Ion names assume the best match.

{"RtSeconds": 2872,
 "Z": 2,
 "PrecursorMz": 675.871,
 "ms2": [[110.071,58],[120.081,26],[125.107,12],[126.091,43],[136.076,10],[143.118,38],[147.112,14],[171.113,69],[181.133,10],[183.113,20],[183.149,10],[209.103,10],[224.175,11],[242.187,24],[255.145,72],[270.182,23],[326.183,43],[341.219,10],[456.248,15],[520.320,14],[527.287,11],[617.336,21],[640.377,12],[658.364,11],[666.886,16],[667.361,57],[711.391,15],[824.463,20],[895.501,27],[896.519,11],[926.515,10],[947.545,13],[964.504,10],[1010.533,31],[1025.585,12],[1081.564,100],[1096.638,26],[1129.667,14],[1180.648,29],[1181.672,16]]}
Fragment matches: immonium H (110.071); a1 (143.118); b1 (171.113); internal-AH (209.103); a2 (242.187); y2 (255.145); b2 (270.182); y3 (326.183); b3 (341.219); b4 (456.248); b5 (527.287); b12 2+ (617.336); b6 (640.377); precursor-NH3 2+ (667.361); y7 (711.391); y8 (824.463); y9 (895.501); y10 (1010.533); y11 (1081.564); y12 (1180.648)
What it could be:
* [Acetyl]-KVADALTNAVAHV | confident, 99%
Molecular formula: C59H99N17O19
Theoretical neutral mass: 1349.7303 Da
Share of listed intensity explained: 69%
From protein: Hemoglobin subunit alpha (HBA1, P69905)
Protein positions: 62-74
Species: Homo sapiens
Order not fixed by the main ion series: T7-V10

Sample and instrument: Material from Homo sapiens was analysed. The method of fragmentation was HCD.